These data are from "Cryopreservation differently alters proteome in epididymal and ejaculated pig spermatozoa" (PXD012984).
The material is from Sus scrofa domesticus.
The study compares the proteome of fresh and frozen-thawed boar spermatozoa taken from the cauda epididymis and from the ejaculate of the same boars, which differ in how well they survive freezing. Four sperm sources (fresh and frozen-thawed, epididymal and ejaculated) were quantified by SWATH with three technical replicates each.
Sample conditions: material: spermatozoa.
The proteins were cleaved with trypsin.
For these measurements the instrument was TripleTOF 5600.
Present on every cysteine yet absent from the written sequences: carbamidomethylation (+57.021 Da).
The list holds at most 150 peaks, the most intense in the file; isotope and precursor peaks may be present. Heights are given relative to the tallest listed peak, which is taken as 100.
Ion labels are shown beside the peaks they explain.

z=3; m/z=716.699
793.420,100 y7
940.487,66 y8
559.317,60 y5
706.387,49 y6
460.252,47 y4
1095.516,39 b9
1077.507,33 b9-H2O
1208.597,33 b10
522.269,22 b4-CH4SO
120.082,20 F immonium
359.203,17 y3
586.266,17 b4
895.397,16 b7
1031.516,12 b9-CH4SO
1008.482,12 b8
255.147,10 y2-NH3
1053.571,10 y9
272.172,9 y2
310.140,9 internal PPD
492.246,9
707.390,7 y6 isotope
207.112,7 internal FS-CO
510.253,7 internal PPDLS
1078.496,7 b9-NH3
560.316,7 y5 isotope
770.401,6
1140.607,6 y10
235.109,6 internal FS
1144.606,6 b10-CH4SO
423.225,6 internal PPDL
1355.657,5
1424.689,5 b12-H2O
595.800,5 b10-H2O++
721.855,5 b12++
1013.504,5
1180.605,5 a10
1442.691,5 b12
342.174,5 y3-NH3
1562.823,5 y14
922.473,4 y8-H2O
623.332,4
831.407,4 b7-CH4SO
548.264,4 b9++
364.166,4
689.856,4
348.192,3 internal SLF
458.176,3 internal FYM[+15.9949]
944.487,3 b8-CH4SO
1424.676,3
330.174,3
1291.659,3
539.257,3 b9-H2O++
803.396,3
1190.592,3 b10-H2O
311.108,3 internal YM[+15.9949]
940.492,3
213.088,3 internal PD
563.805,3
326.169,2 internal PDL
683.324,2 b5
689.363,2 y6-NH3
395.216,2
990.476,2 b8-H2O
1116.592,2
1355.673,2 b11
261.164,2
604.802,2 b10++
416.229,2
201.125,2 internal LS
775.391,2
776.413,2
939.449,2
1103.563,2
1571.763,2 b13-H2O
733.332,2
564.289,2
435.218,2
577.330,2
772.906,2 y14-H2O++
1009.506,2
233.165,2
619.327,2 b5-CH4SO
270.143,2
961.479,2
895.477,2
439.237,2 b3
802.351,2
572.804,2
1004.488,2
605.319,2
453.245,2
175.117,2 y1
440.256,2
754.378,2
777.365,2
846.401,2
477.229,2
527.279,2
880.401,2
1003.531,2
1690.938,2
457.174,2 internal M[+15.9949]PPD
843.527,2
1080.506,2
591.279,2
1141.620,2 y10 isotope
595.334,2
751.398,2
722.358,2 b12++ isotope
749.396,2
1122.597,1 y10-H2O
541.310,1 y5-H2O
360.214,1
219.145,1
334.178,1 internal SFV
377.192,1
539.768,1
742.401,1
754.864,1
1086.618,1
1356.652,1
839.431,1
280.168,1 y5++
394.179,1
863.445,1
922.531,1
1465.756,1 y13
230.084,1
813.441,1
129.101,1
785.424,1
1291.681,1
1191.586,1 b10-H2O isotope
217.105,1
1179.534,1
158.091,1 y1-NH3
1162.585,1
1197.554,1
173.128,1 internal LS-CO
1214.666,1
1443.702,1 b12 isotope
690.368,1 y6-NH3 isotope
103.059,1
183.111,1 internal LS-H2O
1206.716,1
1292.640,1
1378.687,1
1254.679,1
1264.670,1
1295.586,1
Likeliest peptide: KFYM[+15.9949]PPDLSLFSFVTSPR
How sure: leaning
Close rivals: KYYMPPDLSLFSFVTSPR, doubtful
Neutral mass: 2147.075 Da